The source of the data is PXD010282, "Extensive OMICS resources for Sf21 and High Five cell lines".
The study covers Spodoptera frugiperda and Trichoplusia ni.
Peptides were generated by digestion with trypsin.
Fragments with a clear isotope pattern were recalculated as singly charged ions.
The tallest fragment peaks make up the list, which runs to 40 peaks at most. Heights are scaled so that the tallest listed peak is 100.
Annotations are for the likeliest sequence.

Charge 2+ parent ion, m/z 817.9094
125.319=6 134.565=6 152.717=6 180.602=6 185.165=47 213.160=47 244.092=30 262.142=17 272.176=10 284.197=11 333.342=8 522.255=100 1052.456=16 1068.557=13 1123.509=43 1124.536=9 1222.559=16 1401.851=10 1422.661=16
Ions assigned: [(262.142, "y2+ +DK"), (522.255, "y4+ +PY"), (1123.509, "y9+"), (1422.661, "y12+ +AEV"), (213.160, "b2+ +VL"), (284.197, "b3+ +A"), (185.165, "a2+")]
First choice: VLAEVAC[Carbamidomethyl]EQLPYDK (0.99)
PTMs: carbamidomethylation on C7
Chemical formula: C72H115N17O24S
Theoretical neutral mass: 1633.8022 Da
Backbone bonds with an ion: 5 of 13
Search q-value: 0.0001
From protein: Coatomer subunit gamma (LOC113493971, A0A7E5VHV3)
Protein positions: 680-693
Stretches of unproven order: V1-L2, E4-V5, A6-L10, P11-Y12, D13-K14